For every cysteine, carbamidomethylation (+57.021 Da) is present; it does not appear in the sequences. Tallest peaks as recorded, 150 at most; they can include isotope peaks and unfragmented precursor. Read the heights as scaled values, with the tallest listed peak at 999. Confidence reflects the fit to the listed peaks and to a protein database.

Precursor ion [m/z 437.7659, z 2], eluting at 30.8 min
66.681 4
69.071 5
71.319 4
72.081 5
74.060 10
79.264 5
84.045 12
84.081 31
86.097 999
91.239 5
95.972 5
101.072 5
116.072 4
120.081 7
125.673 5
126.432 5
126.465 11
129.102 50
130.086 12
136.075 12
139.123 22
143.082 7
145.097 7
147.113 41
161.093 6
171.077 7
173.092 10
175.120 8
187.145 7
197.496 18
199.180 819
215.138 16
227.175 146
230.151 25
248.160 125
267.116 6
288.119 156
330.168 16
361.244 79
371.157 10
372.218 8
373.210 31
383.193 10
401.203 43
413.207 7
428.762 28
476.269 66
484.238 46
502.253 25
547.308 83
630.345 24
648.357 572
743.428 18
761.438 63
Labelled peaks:
  147.11 y1+
  248.16 y2+
  361.24 y3+
  476.27 y4+
  547.31 y5+
  648.36 y6+
  761.44 y7+
  227.18 b2+
  129.10 y1-H2O+
  130.09 y1-NH3+
  230.15 y2-H2O+
  630.35 y6-H2O+
  743.43 y7-H2O+
  372.22 y7-H2O++
  199.18 a2+
  428.76 parent-H2O++
  145.10 internal-TA-CO
  173.09 internal-TA
  187.15 internal-IT-CO
  215.14 internal-IT
  288.12 internal-TAD
  330.17 internal-DLT
  401.20 internal-ITAD
  74.06 imm(T)
  84.08 imm(K-NH3)
  86.10 imm(L/I)
First choice: LITADLTK
Confidence in the match: almost certain
Chemical formula: C39H71N9O13
Calculated mass: 873.5171 Da
Precursor mass error: +0.1 ppm
Cleavages seen: 7 of 7
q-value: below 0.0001
Protein: cAMP-dependent protein kinase (SMACR_07080, A0A8S8ZHK5)
Order taken from the database: none

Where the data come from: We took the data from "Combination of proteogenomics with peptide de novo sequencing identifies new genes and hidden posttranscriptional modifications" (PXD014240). Species of origin: Sordaria macrospora. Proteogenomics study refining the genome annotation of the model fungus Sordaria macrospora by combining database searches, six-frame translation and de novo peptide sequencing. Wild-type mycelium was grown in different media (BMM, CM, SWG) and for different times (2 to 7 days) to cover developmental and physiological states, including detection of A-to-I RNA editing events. Conditions of this sample: strain: R19027 (wild type); genotype: wild type; genome: PRJNA391581; material: mycelium; time: 7 days; medium: BMM liquid medium; method: trypsin digestion, pH 8. The digestion used trypsin.